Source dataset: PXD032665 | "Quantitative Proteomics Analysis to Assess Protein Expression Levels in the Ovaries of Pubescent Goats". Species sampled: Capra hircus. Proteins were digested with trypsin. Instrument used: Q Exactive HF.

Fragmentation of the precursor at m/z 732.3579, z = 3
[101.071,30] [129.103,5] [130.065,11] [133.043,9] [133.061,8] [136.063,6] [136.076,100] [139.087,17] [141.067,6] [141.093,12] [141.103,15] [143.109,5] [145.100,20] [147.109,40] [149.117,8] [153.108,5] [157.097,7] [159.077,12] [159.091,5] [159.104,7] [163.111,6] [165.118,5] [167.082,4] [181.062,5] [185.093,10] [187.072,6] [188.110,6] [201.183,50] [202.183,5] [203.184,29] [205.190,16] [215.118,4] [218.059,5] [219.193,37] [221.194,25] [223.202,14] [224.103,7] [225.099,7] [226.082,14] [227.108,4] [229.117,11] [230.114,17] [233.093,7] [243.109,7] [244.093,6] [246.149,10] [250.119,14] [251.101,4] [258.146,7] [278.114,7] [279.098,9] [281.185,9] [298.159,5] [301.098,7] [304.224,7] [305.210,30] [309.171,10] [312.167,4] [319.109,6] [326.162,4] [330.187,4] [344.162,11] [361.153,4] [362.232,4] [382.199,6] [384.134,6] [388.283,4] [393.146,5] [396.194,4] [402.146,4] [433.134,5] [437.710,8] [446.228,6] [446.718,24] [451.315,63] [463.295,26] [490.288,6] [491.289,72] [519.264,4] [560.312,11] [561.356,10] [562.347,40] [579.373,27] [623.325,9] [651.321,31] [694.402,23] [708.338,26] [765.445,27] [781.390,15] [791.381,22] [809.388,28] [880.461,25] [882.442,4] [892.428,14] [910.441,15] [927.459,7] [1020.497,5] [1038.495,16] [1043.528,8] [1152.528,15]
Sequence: [iTRAQ8plex]-WC[Carbamidomethyl]GTTQNYDADQK[iTRAQ8plex], probability 99%
Modifications: an iTRAQ 8-plex tag on the N-terminus, carbamidomethylation on C2 and an iTRAQ 8-plex tag on K13
Chemical formula: C80[13C]14H143N25[15N]2O31S
Mass error: -2.5 ppm
Intensity explained: 56%
Backbone bonds with an ion: 12 of 12
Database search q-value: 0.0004
From protein: Fibronectin (FN1, A0A8C2PDG4)
Location: 492-504
Observed mass: 2194.052 Da
Stretches of unproven order: none
Fragment matches: 451.315 -> y1 | 579.373 -> y2 | 694.402 -> y3 | 765.445 -> y4 | 880.461 -> y5 | 1043.528 -> y6 | 491.289 -> b1 | 651.321 -> b2 | 708.338 -> b3 | 809.388 -> b4 | 910.441 -> b5 | 1038.495 -> b6 | 1152.528 -> b7 | 562.347 -> y2-NH3 | 791.381 -> b4-H2O | 892.428 -> b5-H2O | 1020.497 -> b6-H2O | 463.295 -> a1 | 623.325 -> a2 | 781.390 -> a4 | 882.442 -> a5 | 141.067 -> int(GT-H2O) | 159.077 -> int(GT) | 187.072 -> int(DA) | 218.059 -> int(C[Carbamidomethyl]G) | 230.114 -> int(TQ) | 243.109 -> int(QN) | 244.093 -> int(DQ) | 250.119 -> int(NY-CO) | 251.101 -> int(YD-CO) | 278.114 -> int(NY) | 279.098 -> int(YD) | 319.109 -> int(C[Carbamidomethyl]GT) | 101.071 -> immonium Q | 133.043 -> immonium C(cam) | 136.076 -> immonium Y | 159.091 -> immonium W | 305.210 -> intact tag